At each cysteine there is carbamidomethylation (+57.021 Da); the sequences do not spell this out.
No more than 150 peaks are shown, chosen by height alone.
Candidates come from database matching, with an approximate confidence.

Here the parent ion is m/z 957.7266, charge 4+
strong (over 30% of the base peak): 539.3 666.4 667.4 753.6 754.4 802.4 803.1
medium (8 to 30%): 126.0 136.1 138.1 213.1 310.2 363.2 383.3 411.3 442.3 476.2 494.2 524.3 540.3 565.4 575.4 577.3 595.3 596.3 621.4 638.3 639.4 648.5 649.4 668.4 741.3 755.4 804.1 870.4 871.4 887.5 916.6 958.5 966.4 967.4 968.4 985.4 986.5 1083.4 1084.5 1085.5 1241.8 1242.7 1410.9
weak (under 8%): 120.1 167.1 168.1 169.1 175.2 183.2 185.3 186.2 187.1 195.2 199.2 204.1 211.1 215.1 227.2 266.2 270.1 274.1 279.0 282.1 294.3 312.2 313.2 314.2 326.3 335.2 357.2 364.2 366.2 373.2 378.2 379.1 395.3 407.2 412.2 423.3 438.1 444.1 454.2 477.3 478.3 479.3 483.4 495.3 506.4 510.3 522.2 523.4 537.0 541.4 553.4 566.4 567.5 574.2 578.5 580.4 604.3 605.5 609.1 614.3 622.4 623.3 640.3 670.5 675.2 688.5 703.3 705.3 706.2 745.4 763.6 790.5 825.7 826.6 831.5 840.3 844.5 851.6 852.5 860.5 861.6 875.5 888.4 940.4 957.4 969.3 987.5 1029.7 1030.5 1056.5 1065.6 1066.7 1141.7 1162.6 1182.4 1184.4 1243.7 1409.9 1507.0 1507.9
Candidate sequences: unidentified
Observed mass: 3826.877 Da

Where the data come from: The biological material was derived from Homo sapiens. Tandem mass spectra were obtained on Orbitrap Fusion Lumos. The fragment scans are low resolution (about ±0.5 m/z).